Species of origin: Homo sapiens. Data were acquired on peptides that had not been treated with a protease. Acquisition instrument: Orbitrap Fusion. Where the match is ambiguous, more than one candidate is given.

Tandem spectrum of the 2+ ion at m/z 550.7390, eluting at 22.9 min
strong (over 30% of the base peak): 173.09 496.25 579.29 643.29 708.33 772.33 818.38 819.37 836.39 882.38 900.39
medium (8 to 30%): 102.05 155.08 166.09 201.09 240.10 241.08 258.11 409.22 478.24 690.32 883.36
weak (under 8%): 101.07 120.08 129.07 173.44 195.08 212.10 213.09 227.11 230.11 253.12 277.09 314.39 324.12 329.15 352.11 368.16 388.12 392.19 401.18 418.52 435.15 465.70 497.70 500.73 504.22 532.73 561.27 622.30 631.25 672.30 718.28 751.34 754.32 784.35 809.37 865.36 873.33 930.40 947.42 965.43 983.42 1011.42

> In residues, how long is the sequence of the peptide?
9 residues long.

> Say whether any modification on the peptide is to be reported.
Yes. To be listed: oxidation on M5.

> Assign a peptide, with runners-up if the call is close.
AEQEM[Oxidation]SRSF
Estimated probability: 0.99

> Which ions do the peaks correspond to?
mz,ion
102.05,imm E
120.08,imm F
166.09,y1
173.09,a2
201.09,b2
230.11,int. EQ-CO
240.10,int. EQ-H2O
253.12,y2
258.11,int. EQ
277.09,int. EM[Oxidation]
329.15,b3
392.19,y3-NH3
409.22,y3
478.24,y4-H2O
496.25,y4
579.29,y5-CH4SO
643.29,y5
708.33,y6-CH4SO
754.32,y6-H2O
772.33,y6
784.35,b7-CH4SO
836.39,y7-CH4SO
882.38,y7-H2O
883.36,y7-NH3
900.39,y7
965.43,y8-CH4SO
1011.42,y8-H2O

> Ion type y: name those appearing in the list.
y1, y2, y3, y4, y5, y6 and y7.

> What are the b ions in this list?
b2 and b3.

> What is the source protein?
PDZ domain-containing protein 2 (PDZD2, O15018), residues 2154 to 2162.